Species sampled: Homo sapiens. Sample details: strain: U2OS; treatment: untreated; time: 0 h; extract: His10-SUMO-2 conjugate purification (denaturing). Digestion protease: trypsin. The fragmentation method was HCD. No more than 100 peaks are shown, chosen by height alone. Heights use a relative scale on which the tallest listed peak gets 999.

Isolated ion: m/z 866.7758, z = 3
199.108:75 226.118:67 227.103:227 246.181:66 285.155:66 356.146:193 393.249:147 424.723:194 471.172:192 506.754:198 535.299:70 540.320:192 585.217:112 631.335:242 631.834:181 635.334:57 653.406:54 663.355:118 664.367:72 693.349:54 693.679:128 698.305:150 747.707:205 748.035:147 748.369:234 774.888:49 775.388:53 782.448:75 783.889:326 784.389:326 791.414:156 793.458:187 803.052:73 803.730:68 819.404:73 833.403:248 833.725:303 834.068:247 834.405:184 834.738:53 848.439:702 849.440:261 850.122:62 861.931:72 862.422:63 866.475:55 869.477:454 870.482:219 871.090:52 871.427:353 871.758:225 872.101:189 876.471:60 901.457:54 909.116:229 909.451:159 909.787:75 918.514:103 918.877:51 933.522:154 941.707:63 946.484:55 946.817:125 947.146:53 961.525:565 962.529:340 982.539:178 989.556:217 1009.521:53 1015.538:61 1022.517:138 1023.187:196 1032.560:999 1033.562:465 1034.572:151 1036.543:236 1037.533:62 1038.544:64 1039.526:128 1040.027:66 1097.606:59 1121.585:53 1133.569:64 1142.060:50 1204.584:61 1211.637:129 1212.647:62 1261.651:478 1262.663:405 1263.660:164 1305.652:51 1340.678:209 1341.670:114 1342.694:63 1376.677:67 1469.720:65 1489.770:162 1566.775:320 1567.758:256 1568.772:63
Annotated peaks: 246.181 -> y2+; 285.155 -> b2+; 356.146 -> PEE internal; 393.249 -> y3+; 424.723 -> b7++; 471.172 -> PEED internal; 535.299 -> b4+; 540.320 -> y4+; 585.217 -> PEEDN internal; 653.406 -> y5+; 663.355 -> b5+; 698.305 -> PEEDNL internal; 774.888 -> y13-H2O++; 775.388 -> y13-H2O++ isotope; 782.448 -> y6+; 783.889 -> y13++; 784.389 -> y13++ isotope; 791.414 -> b6+; 819.404 -> y14++; 848.439 -> b7+; 849.440 -> b7+ isotope; 869.477 -> y7+; 870.482 -> y7+ isotope; 933.522 -> a8+; 961.525 -> b8+; 962.529 -> b8+ isotope; 1015.538 -> b9-NH3+; 1032.560 -> b9+; 1033.562 -> b9+ isotope; 1034.572 -> b9+ 2nd isotope; 1211.637 -> y10+; 1212.647 -> y10+ isotope; 1340.678 -> y11+; 1341.670 -> y11+ isotope; 1469.720 -> y12+; 1566.775 -> y13+
Possible sequences:
  [+43.0058]-LQLHQQGLAPEEDNLSEIFFVK	99%
Chemical formula: C117H180N30O37; Calculated monoisotopic mass: 2597.3126 Da; Cleavages seen: 16 of 21; Species: Homo sapiens; Neutral mass: 2597.306 Da; Stretches of unproven order: L1-Q2, L3-H4, D13-L15, V21-K22